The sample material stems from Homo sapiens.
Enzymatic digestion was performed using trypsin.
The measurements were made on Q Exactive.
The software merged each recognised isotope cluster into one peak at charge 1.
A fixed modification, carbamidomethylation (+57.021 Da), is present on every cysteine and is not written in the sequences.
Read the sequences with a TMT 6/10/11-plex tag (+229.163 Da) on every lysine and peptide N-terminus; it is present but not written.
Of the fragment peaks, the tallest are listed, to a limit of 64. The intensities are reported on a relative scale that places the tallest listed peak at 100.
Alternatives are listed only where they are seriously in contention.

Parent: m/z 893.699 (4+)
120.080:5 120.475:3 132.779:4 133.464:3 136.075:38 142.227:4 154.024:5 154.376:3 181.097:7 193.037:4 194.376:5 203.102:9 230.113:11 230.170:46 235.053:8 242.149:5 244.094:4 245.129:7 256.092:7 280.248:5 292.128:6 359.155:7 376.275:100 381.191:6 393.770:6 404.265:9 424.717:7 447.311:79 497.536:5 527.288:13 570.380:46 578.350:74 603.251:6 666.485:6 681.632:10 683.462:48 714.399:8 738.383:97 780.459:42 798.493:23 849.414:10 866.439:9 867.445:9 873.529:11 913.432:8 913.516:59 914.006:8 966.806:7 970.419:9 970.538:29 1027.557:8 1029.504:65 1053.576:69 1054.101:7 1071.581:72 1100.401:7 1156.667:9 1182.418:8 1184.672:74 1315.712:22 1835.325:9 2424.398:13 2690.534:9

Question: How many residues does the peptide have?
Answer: It has 27 residues.

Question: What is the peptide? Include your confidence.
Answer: LNLLDDGTLMIQNTQETDQGIYQCMAK (confidence 99%)

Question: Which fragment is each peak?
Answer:
* 136.08 = Imm-Y
* 230.11 = int TQ
* 230.17 = intact tag
* 242.15 = int IQ
* 244.09 = int DQ
* 245.13 = int LM
* 292.13 = int YQ
* 359.16 = int TQE
* 376.28 = y1
* 447.31 = y2
* 570.38 = b3
* 578.35 = y3
* 683.46 = b4
* 738.38 = y4
* 798.49 = b5
* 849.41 = y5-NH3
* 866.44 = y5
* 867.45 = y5 isotope
* 913.52 = b6
* 970.54 = b7
* 1029.50 = y6
* 1053.58 = b8-H2O
* 1071.58 = b8
* 1156.67 = a9
* 1184.67 = b9
* 1315.71 = b10

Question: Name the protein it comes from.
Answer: Peroxidasin homolog (PXDN, Q92626), residues 294 to 320.

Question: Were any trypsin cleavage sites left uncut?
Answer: None present.

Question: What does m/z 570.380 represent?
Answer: Ion: b3. m/z: 570.380. Corresponds to the first 3 residues (LNL), charge 1+.